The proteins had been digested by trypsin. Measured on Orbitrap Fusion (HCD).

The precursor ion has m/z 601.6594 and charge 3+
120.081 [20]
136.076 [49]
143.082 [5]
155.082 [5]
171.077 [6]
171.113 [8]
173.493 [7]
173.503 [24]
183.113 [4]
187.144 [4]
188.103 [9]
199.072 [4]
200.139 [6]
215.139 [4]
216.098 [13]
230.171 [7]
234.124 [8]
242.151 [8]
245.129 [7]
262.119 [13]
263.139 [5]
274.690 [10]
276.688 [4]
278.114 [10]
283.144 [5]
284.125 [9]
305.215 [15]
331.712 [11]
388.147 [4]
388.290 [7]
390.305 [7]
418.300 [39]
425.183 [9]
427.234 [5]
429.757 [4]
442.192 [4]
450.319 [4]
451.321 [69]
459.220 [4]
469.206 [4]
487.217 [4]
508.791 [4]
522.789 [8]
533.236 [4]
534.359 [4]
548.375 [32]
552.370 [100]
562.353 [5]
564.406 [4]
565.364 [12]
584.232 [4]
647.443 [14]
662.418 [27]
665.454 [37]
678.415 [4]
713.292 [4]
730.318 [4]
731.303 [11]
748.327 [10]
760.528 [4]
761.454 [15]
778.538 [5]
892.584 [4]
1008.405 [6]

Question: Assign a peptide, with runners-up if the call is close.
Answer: NTDGVNFYNILTK[+304.2071] [secure, 99%]

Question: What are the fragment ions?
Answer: 120.081 Imm-F, 136.076 Imm-Y, 187.144 LT-CO internal, 188.103 a2, 199.072 b2-NH3, 215.139 LT internal, 216.098 b2, 234.124 NF-CO internal, 262.119 NF internal, 276.688 y2++, 278.114 YN internal, 305.215 tag ion, 388.147 b4, 425.183 NFY internal, 451.321 y1, 459.220 a5, 469.206 b5-H2O, 487.217 b5, 534.359 y2-H2O, 552.370 y2, 584.232 b6-NH3, 647.443 y3-H2O, 665.454 y3, 730.318 b7-H2O, 731.303 b7-NH3, 748.327 b7, 760.528 y4-H2O, 778.538 y4, 892.584 y5, 1008.405 b9-NH3

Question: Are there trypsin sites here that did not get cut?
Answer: No missed cleavages.

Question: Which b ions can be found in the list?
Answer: b2, b4, b5 and b7.